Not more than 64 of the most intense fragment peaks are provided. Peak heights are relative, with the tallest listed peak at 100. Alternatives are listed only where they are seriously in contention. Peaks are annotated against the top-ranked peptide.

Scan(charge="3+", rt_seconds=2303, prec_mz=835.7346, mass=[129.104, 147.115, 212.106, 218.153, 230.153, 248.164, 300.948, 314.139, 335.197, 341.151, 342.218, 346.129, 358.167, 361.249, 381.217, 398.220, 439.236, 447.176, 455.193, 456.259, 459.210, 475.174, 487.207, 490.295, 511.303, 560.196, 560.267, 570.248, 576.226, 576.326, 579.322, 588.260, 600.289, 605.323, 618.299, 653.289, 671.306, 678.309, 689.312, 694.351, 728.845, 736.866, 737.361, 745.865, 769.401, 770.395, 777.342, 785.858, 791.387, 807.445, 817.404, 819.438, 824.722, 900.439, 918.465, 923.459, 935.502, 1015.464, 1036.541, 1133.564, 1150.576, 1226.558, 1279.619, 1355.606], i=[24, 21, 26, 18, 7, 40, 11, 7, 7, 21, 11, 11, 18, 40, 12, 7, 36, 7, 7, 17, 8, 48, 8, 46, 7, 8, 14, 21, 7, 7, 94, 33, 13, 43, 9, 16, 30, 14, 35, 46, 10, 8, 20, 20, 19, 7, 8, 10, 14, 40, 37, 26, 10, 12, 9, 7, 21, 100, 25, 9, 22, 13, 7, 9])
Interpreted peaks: 147.115 = y1, 218.153 = y2, 381.217 = y3, 579.322 = y5, 694.351 = y6, 807.445 = y7, 935.502 = y8, 1036.541 = y9, 1150.576 = y10, 1279.619 = y11, 745.865 = y13^2+, 342.218 = b4, 456.259 = b5, 769.401 = b8, 900.439 = b9, 1015.464 = b10, 1226.558 = b12, 1355.606 = b13, 678.309 = b13^2+, 785.858 = b15^2+, 129.104 = y1-18, 918.465 = y8-17, 1133.564 = y10-17, 736.866 = y13-18^2+, 737.361 = y13-17^2+, 439.236 = b5-17, 777.342 = b15-17^2+, 212.106 = int(NP), 314.139 = int(PTD), 341.151 = int(PNE), 455.193 = int(PNEN)
Best match: KAAANPTDMDPNENTQIDPTYAK
ID confidence: secure, 99%
Modifications: none
Formula: C105H165N29O40S
Calculated monoisotopic mass: 2504.1489 Da
Mass error: +13.2 ppm
Neutral mass: 2504.182 Da
Order not fixed by the main ion series: K1-A4, P6-D8, P11-N12, P19-T20

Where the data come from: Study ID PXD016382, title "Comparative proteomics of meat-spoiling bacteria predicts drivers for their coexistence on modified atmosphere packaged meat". Conditions of this sample: material: bacterial cells; medium: meat simulation medium; time: exponential growth phase. Digested with trypsin. Instrument = Q Exactive HF-X; fragmentation = HCD.